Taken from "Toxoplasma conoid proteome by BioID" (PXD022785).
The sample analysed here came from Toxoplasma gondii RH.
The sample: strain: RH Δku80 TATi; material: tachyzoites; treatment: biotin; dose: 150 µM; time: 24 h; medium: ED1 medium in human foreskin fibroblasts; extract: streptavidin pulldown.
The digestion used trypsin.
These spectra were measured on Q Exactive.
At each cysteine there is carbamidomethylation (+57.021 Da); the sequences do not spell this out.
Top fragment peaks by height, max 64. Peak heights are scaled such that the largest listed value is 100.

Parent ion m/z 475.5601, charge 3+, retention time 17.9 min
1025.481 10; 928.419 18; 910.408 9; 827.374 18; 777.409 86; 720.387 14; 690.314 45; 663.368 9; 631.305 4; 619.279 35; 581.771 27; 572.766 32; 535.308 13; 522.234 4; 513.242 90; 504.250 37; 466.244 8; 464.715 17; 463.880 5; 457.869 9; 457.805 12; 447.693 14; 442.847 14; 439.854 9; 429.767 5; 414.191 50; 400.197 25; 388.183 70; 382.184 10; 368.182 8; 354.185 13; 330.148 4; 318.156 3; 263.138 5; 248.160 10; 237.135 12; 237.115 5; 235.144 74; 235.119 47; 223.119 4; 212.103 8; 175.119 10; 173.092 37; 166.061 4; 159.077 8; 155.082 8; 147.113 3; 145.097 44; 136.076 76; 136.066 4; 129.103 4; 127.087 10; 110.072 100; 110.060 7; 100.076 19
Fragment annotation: {"y1 +R": 175.119, "y4 +SNQ": 504.250, "y5 +D": 619.279, "y6 +A": 690.314, "y7 +H": 827.374, "y7++": 414.191, "y8 +T": 928.419, "y8++": 464.715, "y9 +P": 1025.481, "y9++": 513.242, "y10++ +H": 581.771, "y10+++": 388.183, "y11++ +V": 631.305, "b2 +YV": 263.138, "b3 +H": 400.197, "b6++ +PTH": 368.182, "y8-H2O": 910.408, "y10-H2O++": 572.766, "b3-H2O": 382.184, "a2": 235.144, "int. HP": 235.119, "int. VH": 237.135, "int. PTHAD": 522.234, "imm(H)": 110.072, "imm(Y)": 136.076}
Putative peptide: YVHPTHADSNQR
P(correct): 99%
Formula: C60H89N21O20 | Theoretical neutral mass: 1423.6593 Da | Precursor mass error: -0.6 ppm | Explained intensity: 68% | Cleavages seen: 9 of 11 | Neutral mass: 1423.658 Da | Stretches of unproven order: S9-Q11